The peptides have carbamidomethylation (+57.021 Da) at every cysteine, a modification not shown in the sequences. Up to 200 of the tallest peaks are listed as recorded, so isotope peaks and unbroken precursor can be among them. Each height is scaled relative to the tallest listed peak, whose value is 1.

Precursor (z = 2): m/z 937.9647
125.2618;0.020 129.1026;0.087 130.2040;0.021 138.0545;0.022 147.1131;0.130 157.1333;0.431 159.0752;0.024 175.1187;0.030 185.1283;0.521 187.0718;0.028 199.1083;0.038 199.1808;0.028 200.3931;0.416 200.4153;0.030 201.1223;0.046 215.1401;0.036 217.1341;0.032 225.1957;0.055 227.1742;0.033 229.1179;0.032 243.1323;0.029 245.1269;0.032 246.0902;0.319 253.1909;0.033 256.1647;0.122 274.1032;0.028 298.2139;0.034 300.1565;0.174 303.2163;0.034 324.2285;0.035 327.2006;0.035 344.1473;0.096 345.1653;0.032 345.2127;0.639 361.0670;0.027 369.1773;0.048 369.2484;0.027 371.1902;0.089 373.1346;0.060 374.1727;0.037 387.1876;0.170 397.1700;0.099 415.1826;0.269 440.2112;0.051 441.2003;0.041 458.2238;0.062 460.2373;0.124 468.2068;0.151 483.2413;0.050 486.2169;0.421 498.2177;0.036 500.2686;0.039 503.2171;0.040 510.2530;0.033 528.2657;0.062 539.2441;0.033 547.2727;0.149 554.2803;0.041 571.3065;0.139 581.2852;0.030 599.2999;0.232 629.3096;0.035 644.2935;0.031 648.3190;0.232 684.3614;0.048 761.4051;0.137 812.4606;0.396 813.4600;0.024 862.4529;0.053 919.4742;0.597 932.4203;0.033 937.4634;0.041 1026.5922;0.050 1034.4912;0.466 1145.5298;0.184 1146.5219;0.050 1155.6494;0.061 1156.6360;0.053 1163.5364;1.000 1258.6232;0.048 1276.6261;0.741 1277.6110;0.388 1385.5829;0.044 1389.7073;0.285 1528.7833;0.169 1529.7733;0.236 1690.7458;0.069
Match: ALADDIIEDGTLTSDPTK (high)
Modified residues: none | Chemical formula: C79H131N19O33 | Calculated mass: 1873.9157 Da | Explained intensity: 69% | Bond coverage: 15 of 17 | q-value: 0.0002 | Source protein: D-2-hydroxyglutarate dehydrogenase, mitochondrial (LOC726115, A0A7M7GZL2) | Residues: 344-361 | Organism: Apis mellifera | Observed mass: 1873.915 Da | Residues the ladder does not order: A1-L2, P16-T17
Assigned peaks:
m/z 1163.5364: y11
m/z 1276.6261: y12
m/z 345.2127: y3
m/z 919.4742: y9
m/z 185.1283: b2
m/z 1034.4912: y10
m/z 157.1333: a2
m/z 486.2169: b5
m/z 1389.7073: y13
m/z 415.1826: int(LADD)
m/z 648.3190: y6
m/z 599.2999: b6
m/z 1145.5298: y11-H2O
m/z 300.1565: int(LAD)
m/z 387.1876: int(DGTL)
m/z 468.2068: b5-H2O
m/z 547.2727: y5
m/z 571.3065: a6
m/z 761.4051: y7
m/z 147.1131: y1
m/z 460.2373: y4
m/z 256.1647: b3
m/z 344.1473: int(DDI)
m/z 371.1902: b4
m/z 129.1026: y1-H2O
m/z 458.2238: a5
m/z 862.4529: y8
m/z 1258.6232: y12-H2O
m/z 201.1223: int(DI-CO)
m/z 199.1083: int(PT)
m/z 215.1401: int(TL)
m/z 327.2006: y3-H2O
m/z 227.1742: int(II)
m/z 229.1179: int(DI)
m/z 581.2852: b6-H2O
m/z 243.1323: int(IE)
m/z 274.1032: int(DGT)
m/z 199.1808: int(II-CO)
m/z 187.0718: int(AD)
m/z 159.0752: int(GT)

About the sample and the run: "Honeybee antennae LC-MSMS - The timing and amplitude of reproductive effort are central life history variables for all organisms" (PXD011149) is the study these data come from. The sample originates from Apis mellifera. Digestion was done with trypsin. Which instrument? Q Exactive.